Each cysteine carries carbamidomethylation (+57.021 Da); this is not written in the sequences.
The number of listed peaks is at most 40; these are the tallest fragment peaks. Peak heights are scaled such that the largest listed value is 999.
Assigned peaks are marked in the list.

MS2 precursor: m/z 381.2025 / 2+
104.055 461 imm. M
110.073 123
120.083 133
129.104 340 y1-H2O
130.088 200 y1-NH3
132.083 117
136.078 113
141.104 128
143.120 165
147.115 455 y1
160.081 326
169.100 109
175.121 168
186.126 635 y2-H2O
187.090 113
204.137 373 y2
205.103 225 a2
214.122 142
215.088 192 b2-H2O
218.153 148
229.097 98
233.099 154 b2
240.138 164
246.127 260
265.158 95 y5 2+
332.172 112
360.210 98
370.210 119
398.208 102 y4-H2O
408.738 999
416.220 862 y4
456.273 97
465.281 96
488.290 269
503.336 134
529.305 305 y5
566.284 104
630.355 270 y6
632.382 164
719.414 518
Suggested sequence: MTLPDGK
Confidence: 99%
Modifications: none; Chemical formula: C32H56N8O11S; Calculated monoisotopic mass: 760.3789 Da; Intensity explained: 48%; Cleavages seen: 5 of 6; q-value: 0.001; From protein: Transglycosylase domain-containing protein (RAK27_06790, A0AAW9JXX1); Protein positions: 966-972; Order not shown by the fragments: P4-D5

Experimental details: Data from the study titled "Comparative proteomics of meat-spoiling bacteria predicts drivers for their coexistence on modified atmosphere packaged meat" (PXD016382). Experimental condition: material: bacterial cells; medium: meat simulation medium; time: exponential growth phase. Digest: trypsin. Instrument = Q Exactive HF-X; fragmentation = HCD.